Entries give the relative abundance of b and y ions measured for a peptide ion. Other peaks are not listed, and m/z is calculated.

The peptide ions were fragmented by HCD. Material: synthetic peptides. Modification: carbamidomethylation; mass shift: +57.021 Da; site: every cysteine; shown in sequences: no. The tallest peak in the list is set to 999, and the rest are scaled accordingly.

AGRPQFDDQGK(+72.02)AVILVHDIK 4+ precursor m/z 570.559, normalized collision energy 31
129.066:32 (b2)
147.113:999 (y1)
242.150:97 (y6+++)
255.643:62 (b5++)
256.645:40 (y4++)
260.197:789 (y2)
285.167:162 (b3)
306.179:4 (y5++)
329.177:141 (b6++)
362.721:18 (y6++)
375.224:54 (y3)
382.220:7 (b4)
386.690:50 (b7++)
422.259:1 (y11+++)
444.204:46 (b8++)
468.797:9 (y8++)
504.316:60 (y9++)
508.233:37 (b9++)
510.278:205 (b5)
512.283:133 (y4)
536.744:53 (b10++)
604.374:39 (y10++)
611.351:160 (y5)
632.885:58 (y11++)
636.802:68 (b11++)
657.347:38 (b6)
672.321:34 (b12++)
674.013:12 (b18+++)
696.914:6 (y12++)
721.855:3 (b13++)
724.435:183 (y6)
772.374:85 (b7)
811.941:15 (y14++)
837.519:177 (y7)
884.473:2 (b16++)
887.401:80 (b8)
936.588:54 (y8)
1007.625:97 (y9)
1015.459:16 (b9)
1072.481:32 (b10)
1207.741:7 (y10)
1264.762:11 (y11)
1343.634:4 (b12)

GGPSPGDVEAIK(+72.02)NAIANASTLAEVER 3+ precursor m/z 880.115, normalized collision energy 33
175.119:171 (y1)
212.103:70 (b3)
299.135:212 (b4)
304.162:79 (y2)
396.188:29 (b5)
403.230:149 (y3)
453.209:28 (b6)
532.273:123 (y4)
568.236:68 (b7)
590.796:60 (b12++)
603.310:334 (y5)
647.817:23 (b13++)
667.305:95 (b8)
683.336:219 (b14++)
716.394:203 (y6)
775.396:9 (b16++)
796.347:84 (b9)
817.441:271 (y7)
867.384:129 (b10)
867.936:33 (b18++)
904.473:714 (y8)
975.511:298 (y9)
980.468:302 (b11)
1089.553:617 (y10)
1160.591:999 (y11)
1180.584:108 (b12)
1273.675:287 (y12)
1294.627:38 (b13)
1344.712:61 (y13)
1365.664:131 (b14)
1458.755:101 (y14)
1478.749:29 (b15)
1658.871:22 (y15)

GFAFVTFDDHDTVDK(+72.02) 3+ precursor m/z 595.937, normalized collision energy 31
110.071:522 (y1++)
205.097:999 (b2)
276.134:550 (b3)
334.161:246 (y2)
423.203:24 (b4)
508.712:78 (y8++)
534.277:165 (y4)
569.254:44 (b10++)
582.246:152 (y9++)
632.770:392 (y10++)
649.304:89 (y5)
682.304:224 (y11++)
755.838:87 (y12++)
770.387:19 (b7)
786.363:55 (y6)
791.357:268 (y13++)
901.390:27 (y7)
1016.417:158 (y8)
1163.485:122 (y9)
1264.533:318 (y10)
1363.601:38 (y11)

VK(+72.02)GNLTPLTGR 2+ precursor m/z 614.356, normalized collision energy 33
175.119:93 (y1)
232.140:27 (y2)
300.192:178 (b2)
333.188:45 (y3)
357.213:51 (b3)
446.272:19 (y4)
471.256:25 (b4)
543.325:367 (y5)
564.822:25 (y10++)
584.340:22 (b5)
644.373:211 (y6)
757.457:120 (y7)
871.500:106 (y8)
928.521:999 (y9)
1128.637:70 (y10)

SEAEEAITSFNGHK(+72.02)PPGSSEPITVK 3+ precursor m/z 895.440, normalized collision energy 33
147.113:82 (y1)
217.082:454 (b2)
246.181:66 (y2)
288.119:238 (b3)
347.229:143 (y3)
417.162:91 (b4)
460.313:6 (y4)
507.777:25 (y10++)
546.204:49 (b5)
556.303:76 (y11++)
557.366:227 (y5)
617.241:79 (b6)
686.408:16 (y6)
724.891:6 (y13++)
730.325:14 (b7)
753.402:16 (y14++)
773.440:26 (y7)
810.423:16 (y15++)
831.373:7 (b8)
883.957:22 (y16++)
917.494:66 (y9)
927.473:44 (y17++)
977.997:142 (y18++)
1014.547:131 (y10)
1034.539:82 (y19++)
1070.058:77 (y20++)
1111.599:999 (y11)
1134.579:67 (y21++)
1199.100:18 (y22++)
1234.619:29 (y23++)
1269.603:11 (b24++)
1311.715:113 (y12)
1373.597:9 (b13)
1448.774:15 (y13)
1505.796:26 (y14)
1573.713:10 (b14)
1619.839:14 (y15)

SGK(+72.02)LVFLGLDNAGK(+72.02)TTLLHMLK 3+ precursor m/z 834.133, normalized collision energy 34
145.061:34 (b2)
147.113:121 (y1)
260.197:100 (y2)
345.177:999 (b3)
391.237:84 (y3)
458.261:181 (b4)
528.296:164 (y4)
557.329:78 (b5)
641.380:97 (y5)
754.464:68 (y6)
817.482:39 (b7)
842.459:94 (y15++)
855.512:59 (y7)
899.001:80 (y16++)
956.560:162 (y8)
972.535:70 (y17++)
1213.697:296 (y10)
1284.734:65 (y11)
1398.777:68 (y12)
1513.804:105 (y13)
1683.910:45 (y15)

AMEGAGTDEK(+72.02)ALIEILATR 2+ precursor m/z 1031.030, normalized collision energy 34
175.119:238 (y1)
203.085:245 (b2)
276.167:125 (y2)
332.127:44 (b3)
347.204:346 (y3)
389.149:87 (b4)
460.186:39 (b5)
460.288:428 (y4)
573.372:348 (y5)
702.414:682 (y6)
733.282:23 (b8)
815.499:539 (y7)
928.583:649 (y8)
999.620:999 (y9)
1062.441:32 (b10)
1199.736:534 (y10)
1328.778:392 (y11)
1443.805:526 (y12)
1544.853:239 (y13)
1601.875:592 (y14)
1672.912:85 (y15)
1729.933:137 (y16)
1858.976:34 (y17)

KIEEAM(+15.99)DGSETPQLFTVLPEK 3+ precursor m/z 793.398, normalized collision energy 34
147.113:248 (y1)
276.155:81 (y2)
371.229:75 (b3)
373.208:999 (y3)
486.292:261 (y4)
489.216:41 (b9++)
571.309:57 (b5)
585.361:89 (y5)
586.340:186 (y10++)
686.408:225 (y6)
718.344:71 (b6)
833.371:142 (b7)
833.477:399 (y7)
890.392:109 (b8)
946.561:331 (y8)
977.424:81 (b9)
1106.467:170 (b10)
1171.672:517 (y10)
1207.515:256 (b11)
1432.626:60 (b13)

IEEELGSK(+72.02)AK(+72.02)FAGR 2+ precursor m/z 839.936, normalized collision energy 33
175.119:999 (y1)
232.140:126 (y2)
243.134:523 (b2)
303.178:141 (y3)
372.177:191 (b3)
450.246:185 (y4)
501.219:157 (b4)
650.362:140 (y5)
721.399:244 (y6)
921.515:103 (y7)
1008.547:231 (y8)
1065.569:976 (y9)
1178.653:335 (y10)
1307.695:153 (y11)
1436.738:216 (y12)
1504.753:281 (b13)

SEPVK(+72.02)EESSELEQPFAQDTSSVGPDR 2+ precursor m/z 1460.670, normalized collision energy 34
175.119:161 (y1)
217.082:71 (b2)
314.135:105 (b3)
444.220:339 (y4)
543.289:156 (y5)
613.319:104 (b5)
630.321:82 (y6)
717.353:99 (y7)
742.362:103 (b6)
818.400:326 (y8)
933.427:180 (y9)
958.436:92 (b8)
1061.486:176 (y10)
1132.523:216 (y11)
1376.644:999 (y13)
1504.703:119 (y14)
1633.745:126 (y15)
1746.829:77 (y16)

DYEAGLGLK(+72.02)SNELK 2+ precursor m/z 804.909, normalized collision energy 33
147.113:238 (y1)
260.197:145 (y2)
279.098:640 (b2)
389.239:62 (y3)
408.140:355 (b3)
479.177:48 (b4)
503.282:183 (y4)
536.199:206 (b5)
590.314:518 (y5)
706.304:39 (b7)
790.430:440 (y6)
903.515:176 (y7)
960.536:999 (y8)
1073.620:220 (y9)
1130.642:502 (y10)
1201.679:393 (y11)
1330.721:108 (y12)

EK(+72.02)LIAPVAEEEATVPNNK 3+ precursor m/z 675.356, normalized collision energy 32
147.113:314 (y1)
261.156:186 (y2)
362.716:104 (b6++)
375.199:45 (y3)
412.250:64 (b7++)
443.250:120 (b3)
447.768:66 (b8++)
472.251:999 (y4)
512.290:90 (b9++)
556.334:105 (b4)
571.320:95 (y5)
627.371:195 (b5)
672.367:219 (y6)
699.349:86 (y13++)
724.424:83 (b6)
743.405:194 (y7)
823.492:93 (b7)
872.447:56 (y8)
894.529:39 (b8)
1001.490:74 (y9)
1023.572:39 (b9)
1130.532:89 (y10)
1201.570:37 (y11)
1281.657:6 (b11)
1453.742:22 (b13)